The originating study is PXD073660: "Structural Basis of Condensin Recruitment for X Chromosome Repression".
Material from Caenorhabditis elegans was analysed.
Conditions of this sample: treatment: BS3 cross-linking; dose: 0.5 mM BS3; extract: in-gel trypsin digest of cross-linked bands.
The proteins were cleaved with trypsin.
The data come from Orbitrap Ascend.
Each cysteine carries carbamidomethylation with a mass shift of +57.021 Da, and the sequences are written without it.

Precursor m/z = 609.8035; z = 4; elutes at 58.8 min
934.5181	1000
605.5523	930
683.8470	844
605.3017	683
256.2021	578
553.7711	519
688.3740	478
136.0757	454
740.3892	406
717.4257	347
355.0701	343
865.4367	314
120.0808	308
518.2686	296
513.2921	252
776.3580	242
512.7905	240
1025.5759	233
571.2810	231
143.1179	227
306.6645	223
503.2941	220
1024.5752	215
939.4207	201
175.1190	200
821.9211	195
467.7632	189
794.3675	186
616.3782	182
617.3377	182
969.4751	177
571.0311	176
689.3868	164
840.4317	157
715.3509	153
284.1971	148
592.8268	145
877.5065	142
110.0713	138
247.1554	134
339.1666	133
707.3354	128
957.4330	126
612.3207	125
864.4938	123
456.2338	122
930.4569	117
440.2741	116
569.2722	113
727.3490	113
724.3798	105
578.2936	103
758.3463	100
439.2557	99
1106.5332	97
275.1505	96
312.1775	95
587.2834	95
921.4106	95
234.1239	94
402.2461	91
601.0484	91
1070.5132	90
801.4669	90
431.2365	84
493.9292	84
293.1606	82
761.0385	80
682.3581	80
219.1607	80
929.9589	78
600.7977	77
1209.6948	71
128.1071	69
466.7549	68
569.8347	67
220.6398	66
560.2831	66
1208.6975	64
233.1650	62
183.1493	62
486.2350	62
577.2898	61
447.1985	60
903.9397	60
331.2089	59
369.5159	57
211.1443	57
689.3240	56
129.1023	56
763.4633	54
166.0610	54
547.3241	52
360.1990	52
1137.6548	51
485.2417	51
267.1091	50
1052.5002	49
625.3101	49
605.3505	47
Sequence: (+42.01)-IHGDLESYIFLHELDGDKHR (confidence 25%)
Peak labels: 605.5523 is p-NH3++++; 683.8470 is y11++; 605.3017 is p-H2O++++; 553.7711 is y9++; 136.0757 is Y immonium; 740.3892 is y12++; 865.4367 is y14++; 120.0808 is F immonium; 776.3580 is b7-H2O; 571.2810 is y19++++ iso1; 306.6645 is y5++; 939.4207 is b8-H2O; 175.1190 is y1; 821.9211 is y13++; 794.3675 is b7; 969.4751 is y8; 571.0311 is y19++++; 840.4317 is y7; 715.3509 is y18+++; 110.0713 is H immonium; 707.3354 is b6; 957.4330 is b8; 612.3207 is y5; 456.2338 is y11+++; 930.4569 is y15++ iso1; 440.2741 is y3; 727.3490 is y6; 578.2936 is b5; 1106.5332 is y9; 275.1505 is b2-H2O; 312.1775 is y2; 1070.5132 is b9; 493.9292 is y12+++; 293.1606 is b2; 761.0385 is y19+++; 929.9589 is y15++; 128.1071 is a1; 220.6398 is y3++; 560.2831 is b5-H2O; 577.2898 is y14+++; 447.1985 is b4-H2O; 903.9397 is b15-H2O++; 369.5159 is y9+++; 689.3240 is b6-H2O; 485.2417 is y8++; 267.1091 is int. HE; 1052.5002 is b9-H2O